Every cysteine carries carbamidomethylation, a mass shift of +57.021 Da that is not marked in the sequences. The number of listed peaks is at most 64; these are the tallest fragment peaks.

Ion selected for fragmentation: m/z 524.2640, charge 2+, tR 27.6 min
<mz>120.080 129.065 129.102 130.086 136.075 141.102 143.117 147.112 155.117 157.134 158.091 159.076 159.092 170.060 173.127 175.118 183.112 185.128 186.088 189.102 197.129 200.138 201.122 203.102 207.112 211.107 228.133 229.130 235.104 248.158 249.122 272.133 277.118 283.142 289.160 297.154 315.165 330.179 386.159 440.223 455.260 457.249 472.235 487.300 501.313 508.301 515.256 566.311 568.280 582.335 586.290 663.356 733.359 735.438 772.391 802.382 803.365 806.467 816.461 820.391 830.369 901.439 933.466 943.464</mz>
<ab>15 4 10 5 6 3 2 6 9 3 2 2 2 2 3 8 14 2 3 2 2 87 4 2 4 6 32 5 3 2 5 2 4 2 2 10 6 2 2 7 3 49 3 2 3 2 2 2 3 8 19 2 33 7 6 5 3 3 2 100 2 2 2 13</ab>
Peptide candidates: {"NLSFEPANR": "99%"}
Modifications: none | Theoretical neutral mass: 1046.5145 Da | Precursor mass error: -1.0 ppm | Cleavages seen: 7 of 8 | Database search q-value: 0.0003 | Protein's organism: Caenorhabditis elegans | Neutral mass: 1046.513 Da | Order not fixed by the main ion series: P6-A7
Annotated peaks: 120.080 imm(F), 158.091 y1-NH3, 173.127 internal LS-CO, 175.118 y1, 183.112 internal LS-H2O, 186.088 internal AN, 200.138 a2, 201.122 internal LS, 211.107 b2-NH3, 228.133 b2, 229.130 y4^2, 249.122 internal FE-CO, 272.133 y2-NH3, 277.118 internal FE, 289.160 y2, 297.154 b3-H2O, 315.165 b3, 440.223 y4-NH3, 457.249 y4, 515.256 precursor-H2O^2, 568.280 y5-H2O, 586.290 y5, 733.359 y6, 802.382 y7-H2O, 803.365 y7-NH3, 820.391 y7, 933.466 y8

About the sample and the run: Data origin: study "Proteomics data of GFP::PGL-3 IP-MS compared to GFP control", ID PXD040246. Source species: Caenorhabditis elegans. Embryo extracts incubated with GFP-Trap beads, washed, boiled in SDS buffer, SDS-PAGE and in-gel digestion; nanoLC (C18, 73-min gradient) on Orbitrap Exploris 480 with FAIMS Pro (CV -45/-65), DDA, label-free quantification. Conditions of this sample: material: embryos; treatment: heat stress (26 °C); extract: GFP-Trap immunoprecipitation. The peptides come from proteins digested with trypsin. For these measurements the instrument was Orbitrap Exploris 480 and fragmentation was done by HCD.